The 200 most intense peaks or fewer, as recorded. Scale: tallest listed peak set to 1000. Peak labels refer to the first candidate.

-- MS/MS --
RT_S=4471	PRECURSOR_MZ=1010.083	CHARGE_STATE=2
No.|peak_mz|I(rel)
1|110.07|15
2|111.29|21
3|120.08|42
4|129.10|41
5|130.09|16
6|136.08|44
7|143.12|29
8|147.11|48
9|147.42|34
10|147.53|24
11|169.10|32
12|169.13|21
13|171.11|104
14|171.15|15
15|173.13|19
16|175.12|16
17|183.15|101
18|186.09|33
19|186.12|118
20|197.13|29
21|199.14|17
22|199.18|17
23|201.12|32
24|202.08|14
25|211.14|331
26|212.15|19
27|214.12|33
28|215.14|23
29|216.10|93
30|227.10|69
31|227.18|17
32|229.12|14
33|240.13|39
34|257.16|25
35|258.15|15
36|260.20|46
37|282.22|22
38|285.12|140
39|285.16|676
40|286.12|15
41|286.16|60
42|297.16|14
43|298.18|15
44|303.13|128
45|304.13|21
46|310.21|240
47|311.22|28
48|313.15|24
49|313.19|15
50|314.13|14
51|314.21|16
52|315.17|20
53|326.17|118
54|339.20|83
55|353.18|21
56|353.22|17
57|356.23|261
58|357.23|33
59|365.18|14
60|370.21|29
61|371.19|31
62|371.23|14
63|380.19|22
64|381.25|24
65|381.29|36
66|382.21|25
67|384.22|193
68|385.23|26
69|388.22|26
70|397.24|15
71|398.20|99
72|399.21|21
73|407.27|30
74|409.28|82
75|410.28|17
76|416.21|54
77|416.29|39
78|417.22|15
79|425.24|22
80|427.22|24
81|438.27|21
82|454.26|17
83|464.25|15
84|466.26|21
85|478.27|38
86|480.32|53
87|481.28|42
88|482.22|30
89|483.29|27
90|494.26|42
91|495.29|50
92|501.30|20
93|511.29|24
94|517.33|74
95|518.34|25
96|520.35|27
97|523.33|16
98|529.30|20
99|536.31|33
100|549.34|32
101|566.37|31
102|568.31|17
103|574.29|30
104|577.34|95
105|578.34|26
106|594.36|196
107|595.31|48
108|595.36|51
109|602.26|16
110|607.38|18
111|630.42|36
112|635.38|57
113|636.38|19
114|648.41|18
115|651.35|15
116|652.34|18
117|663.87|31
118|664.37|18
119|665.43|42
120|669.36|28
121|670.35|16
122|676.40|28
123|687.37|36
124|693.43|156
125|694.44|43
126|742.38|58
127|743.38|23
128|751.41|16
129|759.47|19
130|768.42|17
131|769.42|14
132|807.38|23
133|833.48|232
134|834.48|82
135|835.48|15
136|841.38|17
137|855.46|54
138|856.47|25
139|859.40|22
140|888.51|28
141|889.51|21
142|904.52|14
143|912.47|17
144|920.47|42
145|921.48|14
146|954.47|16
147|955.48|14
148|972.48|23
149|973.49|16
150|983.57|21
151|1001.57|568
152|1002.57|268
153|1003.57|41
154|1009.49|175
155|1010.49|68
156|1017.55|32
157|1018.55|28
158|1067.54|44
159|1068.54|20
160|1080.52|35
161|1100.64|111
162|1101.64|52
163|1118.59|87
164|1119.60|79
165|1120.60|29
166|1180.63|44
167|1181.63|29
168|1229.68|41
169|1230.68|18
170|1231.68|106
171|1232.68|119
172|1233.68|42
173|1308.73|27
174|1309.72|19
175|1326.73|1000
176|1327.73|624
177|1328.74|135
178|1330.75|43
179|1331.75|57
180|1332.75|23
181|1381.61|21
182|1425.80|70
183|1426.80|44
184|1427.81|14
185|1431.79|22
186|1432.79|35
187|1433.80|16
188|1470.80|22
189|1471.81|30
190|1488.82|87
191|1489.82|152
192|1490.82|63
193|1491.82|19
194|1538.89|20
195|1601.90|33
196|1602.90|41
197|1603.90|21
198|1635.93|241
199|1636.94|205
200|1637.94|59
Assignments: 147.11: y1, 260.20: y2, 407.27: y3, 520.35: y4, 833.48: y7, 904.52: y8, 1001.57: y9, 1100.64: y10, 1229.68: y11, 1326.73: y12, 663.87: y12^2, 1425.80: y13, 1538.89: y14, 1635.93: y15, 171.11: b2, 285.16: b3, 384.22: b4, 481.28: b5, 594.36: b6, 693.43: b7, 129.10: y1-H2O, 130.09: y1-NH3, 1308.73: y12-H2O, 464.25: b5-NH3, 577.34: b6-NH3, 676.40: b7-NH3, 143.12: a2, 257.16: a3, 356.23: a4, 566.37: a6, 665.43: a7, 169.10: internal PA, 169.13: internal VP-CO, 183.15: internal PL-CO, 186.09: internal AN, 186.12: internal NV-CO, 197.13: internal VP, 201.12: internal EV-CO, 211.14: internal PL, 214.12: internal NV, 227.10: internal PE, 229.12: internal EV, 310.21: internal VPL, 314.13: internal PSE, 326.17: internal VPE, 353.18: internal PAPS, 382.21: internal ANVP, 409.28: internal VPLV, 425.24: internal VPEV, 427.22: internal PSEL, 482.22: internal PAPSE, 494.26: internal PEVPA, 536.31: internal PLVPE, 574.29: internal PSELF, 595.31: internal PAPSEL, 635.38: internal PLVPEV, 687.37: internal PSELFL, 120.08: imm(F), 212.15: internal PL isotope, 286.16: b3 isotope, 311.22: internal VPL isotope, 357.23: a4 isotope, 385.23: b4 isotope, 410.28: internal VPLV isotope, 578.34: b6-NH3 isotope, 595.36: b6 isotope, 636.38: internal PLVPEV isotope, 664.37: y12^2 isotope, 694.44: b7 isotope, 834.48: y7 isotope, 835.48: y7 2nd isotope, 1002.57: y9 isotope, 1003.57: y9 2nd isotope, 1101.64: y10 isotope, 1230.68: y11 isotope, 1309.72: y12-H2O isotope, 1327.73: y12 isotope, 1328.74: y12 2nd isotope, 1426.80: y13 isotope, 1427.81: y13 2nd isotope, 1636.94: y15 isotope, 1637.94: y15 2nd isotope
Interpretation: VANVPLVPEVPAPSELFLK [0.99]
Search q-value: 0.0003; Observed mass: 2018.151 Da; Order not fixed by the main ion series: V1-A2, P13-E15

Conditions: Cleaved with trypsin. Measured on Orbitrap Exploris 480 (HCD).